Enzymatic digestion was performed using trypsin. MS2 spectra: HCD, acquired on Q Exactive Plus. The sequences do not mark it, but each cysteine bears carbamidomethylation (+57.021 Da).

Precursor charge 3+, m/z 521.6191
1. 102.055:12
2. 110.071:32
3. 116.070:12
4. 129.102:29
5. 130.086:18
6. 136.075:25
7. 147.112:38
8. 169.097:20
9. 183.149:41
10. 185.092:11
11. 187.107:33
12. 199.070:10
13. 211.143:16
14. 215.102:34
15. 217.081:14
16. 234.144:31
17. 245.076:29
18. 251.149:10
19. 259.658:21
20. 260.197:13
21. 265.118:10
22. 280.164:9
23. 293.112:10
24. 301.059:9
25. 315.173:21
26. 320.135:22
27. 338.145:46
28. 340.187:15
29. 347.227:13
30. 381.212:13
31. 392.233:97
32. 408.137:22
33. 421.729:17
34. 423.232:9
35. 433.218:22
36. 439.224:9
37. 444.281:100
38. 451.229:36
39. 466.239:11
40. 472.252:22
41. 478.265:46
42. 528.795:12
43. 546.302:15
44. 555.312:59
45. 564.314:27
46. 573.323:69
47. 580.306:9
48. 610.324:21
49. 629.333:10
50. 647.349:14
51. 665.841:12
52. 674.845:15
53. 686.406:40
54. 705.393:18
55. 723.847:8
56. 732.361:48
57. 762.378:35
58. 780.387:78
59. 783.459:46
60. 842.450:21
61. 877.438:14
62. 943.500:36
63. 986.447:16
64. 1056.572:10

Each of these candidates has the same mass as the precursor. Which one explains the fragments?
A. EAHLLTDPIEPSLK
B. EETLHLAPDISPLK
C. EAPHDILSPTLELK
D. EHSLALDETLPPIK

Answer A: EAHLLTDPIEPSLK. Looking at matched b and y ions, we get 14 for A, 3 for B, 2 for C and 2 for D.

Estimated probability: 99%
Fragment assignments: 444.281: y(4) | 392.233: y(7)++ | 780.387: b(7) | 573.323: y(5) | 555.312: y(5)-H2O | 338.145: b(3) | 783.459: y(7) | 183.149: internal PI-CO | 686.406: y(6) | 147.112: y(1) | 451.229: b(4) | 762.378: b(7)-H2O | 110.071: Imm-H | 129.102: y(1)-H2O | 564.314: b(5) | 433.218: b(4)-H2O | 320.135: b(3)-H2O | 130.086: y(1)-NH3 | 211.143: internal PI | 546.302: b(5)-H2O | 340.187: internal PIE | 217.081: internal TD | 877.438: b(8) | 647.349: b(6)-H2O | 260.197: y(2) | 347.227: y(3) | 102.055: a(1) | 185.092: internal PS | 251.149: internal HL | 199.070: internal TD-H2O | 423.232: a(4) | 439.224: b(8)++
Probable co-eluting peptide: VDEYITHNLPFSK (3+, m/z 521.60): 215.102: b(2) | 234.144: y(2) | 381.212: y(3) | 478.265: y(4) | 705.393: y(6) | 842.450: y(7) | 943.500: y(8)